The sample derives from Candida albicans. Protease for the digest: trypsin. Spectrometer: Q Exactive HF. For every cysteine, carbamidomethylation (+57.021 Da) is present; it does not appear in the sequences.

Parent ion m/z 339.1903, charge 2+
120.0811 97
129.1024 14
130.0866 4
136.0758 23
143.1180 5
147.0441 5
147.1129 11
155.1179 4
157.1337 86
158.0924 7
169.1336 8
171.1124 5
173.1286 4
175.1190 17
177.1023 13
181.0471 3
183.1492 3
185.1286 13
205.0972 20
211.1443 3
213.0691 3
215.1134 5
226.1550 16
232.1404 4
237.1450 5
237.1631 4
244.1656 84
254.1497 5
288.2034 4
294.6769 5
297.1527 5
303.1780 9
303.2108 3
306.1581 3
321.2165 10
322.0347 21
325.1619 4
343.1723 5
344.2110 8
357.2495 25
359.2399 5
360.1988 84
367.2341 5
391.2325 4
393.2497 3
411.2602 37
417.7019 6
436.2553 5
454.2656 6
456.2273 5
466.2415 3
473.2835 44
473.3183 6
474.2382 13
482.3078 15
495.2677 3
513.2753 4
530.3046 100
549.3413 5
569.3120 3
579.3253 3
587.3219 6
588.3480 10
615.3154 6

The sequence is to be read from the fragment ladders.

Precursor at m/z 339.1903 and 2+, hence neutral mass 676.366 Da.

Stepping through the y ions from the C-terminus, beginning from water plus a proton (19.018):
y1 175.1190: +156.1012 = R
y2 232.1404: +57.0214 = G
y3 303.1780: +71.0376 = A
y4 360.1988: +57.0208 = G
y5 473.2835: +113.0847 = L/I
y6 530.3046: +57.0211 = G
What is left from the last y ion to MH+: 147.07 = F

Record: peptide FGLGAGR, matched; mass 676.366 Da, calculated. The steps do not tell L from I, so the letters chosen there are not shown by the ladders.

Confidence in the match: 0.99
Annotation: 175.1190 -> y1, 232.1404 -> y2, 303.1780 -> y3, 360.1988 -> y4, 473.2835 -> y5, 237.1450 -> y5²⁺, 530.3046 -> y6, 205.0972 -> b2, 158.0924 -> y1-NH3, 215.1134 -> y2-NH3, 343.1723 -> y4-NH3, 513.2753 -> y6-NH3, 177.1023 -> a2, 143.1180 -> int. GL-CO, 171.1124 -> int. GL, 120.0811 -> Imm-F